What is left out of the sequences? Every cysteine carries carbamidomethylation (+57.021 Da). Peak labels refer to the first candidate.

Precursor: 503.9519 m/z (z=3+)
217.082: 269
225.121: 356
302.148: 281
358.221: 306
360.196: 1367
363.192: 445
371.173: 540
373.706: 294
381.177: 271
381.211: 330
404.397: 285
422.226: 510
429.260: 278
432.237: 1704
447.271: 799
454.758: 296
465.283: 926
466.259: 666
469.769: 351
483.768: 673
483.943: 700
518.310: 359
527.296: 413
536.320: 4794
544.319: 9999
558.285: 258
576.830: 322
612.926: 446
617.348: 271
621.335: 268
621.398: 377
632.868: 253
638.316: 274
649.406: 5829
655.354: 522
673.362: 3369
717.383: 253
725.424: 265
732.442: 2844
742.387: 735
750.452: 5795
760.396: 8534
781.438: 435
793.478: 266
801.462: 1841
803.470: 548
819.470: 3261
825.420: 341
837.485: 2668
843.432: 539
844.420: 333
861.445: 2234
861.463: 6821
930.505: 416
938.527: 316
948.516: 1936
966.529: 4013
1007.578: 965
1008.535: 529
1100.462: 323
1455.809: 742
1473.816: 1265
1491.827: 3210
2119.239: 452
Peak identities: y3 at 360.196 | y5 at 544.319 | y6 at 673.362 | y7 at 760.396 | y8 at 861.445 | b3 at 465.283 | b4 at 536.320 | b5 at 649.406 | b6 at 750.452 | b7 at 837.485 | b8 at 966.529 | b8++ at 483.768 | y5-NH3 at 527.296 | y6-H2O at 655.354 | y7-H2O at 742.387 | y8-H2O at 843.432 | y8-NH3 at 844.420 | b3-H2O at 447.271 | b4-H2O at 518.310 | b6-H2O at 732.442 | b7-H2O at 819.470 | b8-H2O at 948.516 | a8 at 938.527 | SE internal at 217.082
Putative peptide: HLK[hydroxyisobutyryl]ALTSELANAR (probable, 90%)
Elemental formula: C65H112N20O21 | Precursor mass error: +1.8 ppm | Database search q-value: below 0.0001 | From protein: Moesin (Msn, P26041) | Taxon: Mus musculus | Precursor neutral mass: 1508.834 Da

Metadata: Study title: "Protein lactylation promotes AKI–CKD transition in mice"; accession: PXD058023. The sample material stems from Mus musculus. Sample details: material: kidney. Digestion was done with trypsin. The data come from timsTOF Pro. Charge deconvolution was applied to those fragments whose charge was readable.